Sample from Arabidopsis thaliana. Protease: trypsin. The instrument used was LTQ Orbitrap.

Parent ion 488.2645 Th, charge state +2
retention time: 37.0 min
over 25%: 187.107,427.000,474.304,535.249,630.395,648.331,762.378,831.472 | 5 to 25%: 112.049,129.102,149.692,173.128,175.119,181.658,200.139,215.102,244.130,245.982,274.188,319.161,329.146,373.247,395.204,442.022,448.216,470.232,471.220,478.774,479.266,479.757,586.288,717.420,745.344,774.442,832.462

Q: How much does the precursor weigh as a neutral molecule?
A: Subtract 1.00728 from the m/z and multiply the result by 2: 974.514 Da.

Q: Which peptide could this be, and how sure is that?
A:
* GSGGSGVTVVR | very strong, 99%

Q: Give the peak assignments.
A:
y1: 175.119
SGV internal: 244.130
y2: 274.188
y4: 474.304
y6: 630.395
y7: 717.420
y8: 774.442
y9: 831.472
Probably co-isolated: DVNLSSGER (2+, m/z 488.74): b2 215.102, b3 329.146, y4 448.216, y5 535.249, y6 648.331, y7 762.378